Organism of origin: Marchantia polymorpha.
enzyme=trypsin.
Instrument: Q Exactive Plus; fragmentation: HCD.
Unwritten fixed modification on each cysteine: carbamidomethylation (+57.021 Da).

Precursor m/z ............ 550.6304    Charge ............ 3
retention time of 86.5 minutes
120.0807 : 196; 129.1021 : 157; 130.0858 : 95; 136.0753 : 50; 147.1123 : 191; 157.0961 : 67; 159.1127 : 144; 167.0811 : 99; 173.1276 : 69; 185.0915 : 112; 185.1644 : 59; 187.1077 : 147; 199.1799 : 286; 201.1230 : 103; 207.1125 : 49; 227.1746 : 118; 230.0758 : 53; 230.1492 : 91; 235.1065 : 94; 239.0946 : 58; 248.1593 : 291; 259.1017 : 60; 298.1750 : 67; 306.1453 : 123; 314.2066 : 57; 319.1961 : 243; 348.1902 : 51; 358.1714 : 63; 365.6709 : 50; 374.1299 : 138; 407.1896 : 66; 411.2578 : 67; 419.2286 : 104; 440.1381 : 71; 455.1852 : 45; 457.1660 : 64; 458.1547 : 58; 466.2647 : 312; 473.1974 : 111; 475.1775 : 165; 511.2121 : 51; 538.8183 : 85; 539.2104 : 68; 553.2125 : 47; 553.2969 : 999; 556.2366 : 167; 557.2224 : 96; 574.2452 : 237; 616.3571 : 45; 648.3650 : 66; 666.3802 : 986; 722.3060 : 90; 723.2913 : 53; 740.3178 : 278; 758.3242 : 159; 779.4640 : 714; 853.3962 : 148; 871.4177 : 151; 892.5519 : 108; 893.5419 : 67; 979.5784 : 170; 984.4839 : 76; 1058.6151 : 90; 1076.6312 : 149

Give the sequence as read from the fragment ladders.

The 3+ precursor at m/z 550.6304 corresponds to a neutral mass of 1648.869 Da.

y series, C-terminal end first, starting from the mass of water plus a proton (19.018):
y1 147.1123: +128.0945 = K
y2 248.1593: +101.0470 = T
y3 319.1961: +71.0368 = A
y4 466.2647: +147.0686 = F
y5 553.2969: +87.0322 = S
y6 666.3802: +113.0833 = L/I
y7 779.4640: +113.0838 = L/I
y8 892.5519: +113.0879 = L/I
y9 979.5784: +87.0265 = S
y10 1076.6312: +97.0528 = P
What is left from the last y ion to MH+: 573.25 = residues left unassigned

b series, N-terminal end first, starting from the mass of a proton (1.007):
b2 187.1077: +186.1004 = possibly S + V (order not shown)
b4 358.1714: +171.0637 = possibly G + N (order not shown)
b5 473.1974: +115.0260 = D
b6 574.2452: +101.0478 = T
b8 758.3242: +184.0790 = possibly P + S (order not shown)
b9 871.4177: +113.0935 = L/I

That gives [186.1004][171.0637]DTPSLLLSFATK; these steps do not settle the rest. L is written for L/I.

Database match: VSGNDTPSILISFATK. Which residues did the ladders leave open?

Gap 186.1004 -> VS (186.100)
Gap 171.0637 -> GN (171.064)
Whole peptide: calculated 1648.867 Da, measured 1648.869.

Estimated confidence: 0.99
Identified fragments:
- 120.0807: immonium F
- 129.1021: y(1)-H2O
- 130.0858: y(1)-NH3
- 147.1123: y(1)
- 157.0961: int. PS-CO
- 159.1127: a(2)
- 167.0811: int. PS-H2O
- 173.1276: int. SI-CO
- 185.0915: int. PS
- 187.1077: b(2)
- 199.1799: int. IL-CO
- 201.1230: int. SI
- 207.1125: int. SF-CO
- 227.1746: int. IL
- 230.0758: int. ND
- 230.1492: y(2)-H2O
- 235.1065: int. SF
- 248.1593: y(2)
- 259.1017: int. SGN
- 298.1750: int. PSI
- 306.1453: int. SFA
- 314.2066: int. SIL
- 319.1961: y(3)
- 348.1902: int. ISF
- 358.1714: b(4)
- 374.1299: int. SGND
- 407.1896: int. SFAT
- 411.2578: int. PSIL
- 419.2286: int. ISFA
- 455.1852: b(5)-H2O
- 466.2647: y(4)
- 473.1974: b(5)
- 538.8183: y(10)(2+)
- 553.2969: y(5)
- 556.2366: b(6)-H2O
- 557.2224: b(6)-NH3
- 574.2452: b(6)
- 648.3650: y(6)-H2O
- 666.3802: y(6)
- 740.3178: b(8)-H2O
- 758.3242: b(8)
- 779.4640: y(7)
- 853.3962: b(9)-H2O
- 871.4177: b(9)
- 892.5519: y(8)
- 979.5784: y(9)
- 1058.6151: y(10)-H2O
- 1076.6312: y(10)